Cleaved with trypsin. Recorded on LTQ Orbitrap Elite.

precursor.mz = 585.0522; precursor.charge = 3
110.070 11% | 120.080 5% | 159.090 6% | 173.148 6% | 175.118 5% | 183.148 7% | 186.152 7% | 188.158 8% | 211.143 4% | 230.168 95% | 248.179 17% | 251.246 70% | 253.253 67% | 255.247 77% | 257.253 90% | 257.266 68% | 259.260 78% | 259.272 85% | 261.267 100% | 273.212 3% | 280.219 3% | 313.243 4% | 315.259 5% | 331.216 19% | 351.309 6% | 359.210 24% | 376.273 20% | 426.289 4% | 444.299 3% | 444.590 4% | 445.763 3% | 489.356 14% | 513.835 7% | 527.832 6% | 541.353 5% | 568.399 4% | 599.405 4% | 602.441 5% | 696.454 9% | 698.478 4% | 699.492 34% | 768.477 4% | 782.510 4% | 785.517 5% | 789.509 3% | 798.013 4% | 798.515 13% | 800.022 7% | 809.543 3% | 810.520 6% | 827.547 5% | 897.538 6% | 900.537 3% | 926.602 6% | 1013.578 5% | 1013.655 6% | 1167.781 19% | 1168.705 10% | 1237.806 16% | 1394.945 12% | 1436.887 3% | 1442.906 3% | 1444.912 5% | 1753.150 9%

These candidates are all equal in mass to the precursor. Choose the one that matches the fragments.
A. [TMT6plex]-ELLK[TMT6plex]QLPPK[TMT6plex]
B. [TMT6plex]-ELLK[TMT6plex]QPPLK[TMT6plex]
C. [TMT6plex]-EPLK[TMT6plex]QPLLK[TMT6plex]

C - [TMT6plex]-EPLK[TMT6plex]QPLLK[TMT6plex]. b and y ions matched in the spectrum: 3 for A, 4 for B and 9 for C.

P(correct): 99%
Matched peaks: cleaved tag (230.168), a1 (331.216), b1 (359.210), y1 (376.273), y2 (489.356), b5(2+) (527.832), a3 (541.353), y3 (602.441), y4 (699.492), y5-NH3 (810.520), y5 (827.547), b4 (926.602), y6-NH3 (1167.781), y8 (1394.945), prec (1753.150)